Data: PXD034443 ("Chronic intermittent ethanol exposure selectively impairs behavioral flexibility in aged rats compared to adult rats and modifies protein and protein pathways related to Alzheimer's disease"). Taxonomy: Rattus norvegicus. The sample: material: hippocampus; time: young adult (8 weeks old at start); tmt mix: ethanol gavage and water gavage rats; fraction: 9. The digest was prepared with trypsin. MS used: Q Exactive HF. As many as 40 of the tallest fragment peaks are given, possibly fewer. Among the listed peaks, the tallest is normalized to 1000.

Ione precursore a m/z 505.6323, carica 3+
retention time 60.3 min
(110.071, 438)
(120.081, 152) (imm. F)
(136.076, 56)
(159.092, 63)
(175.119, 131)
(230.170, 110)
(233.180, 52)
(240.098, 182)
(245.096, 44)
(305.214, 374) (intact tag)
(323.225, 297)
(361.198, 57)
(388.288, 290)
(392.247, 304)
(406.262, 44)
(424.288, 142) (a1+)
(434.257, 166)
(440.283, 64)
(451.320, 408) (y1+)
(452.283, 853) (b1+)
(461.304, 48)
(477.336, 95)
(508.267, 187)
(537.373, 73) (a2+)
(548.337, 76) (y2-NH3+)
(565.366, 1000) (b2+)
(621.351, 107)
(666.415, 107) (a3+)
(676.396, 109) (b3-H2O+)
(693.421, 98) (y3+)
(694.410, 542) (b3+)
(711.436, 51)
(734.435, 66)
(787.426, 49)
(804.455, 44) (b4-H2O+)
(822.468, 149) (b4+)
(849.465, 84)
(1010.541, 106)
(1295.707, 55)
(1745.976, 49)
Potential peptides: {"(tmtpro)-FLEQQNK(tmtpro)": "high"}
Calculated mass: 1513.8750 Da | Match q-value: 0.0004 | Order taken from the database: Q5-N6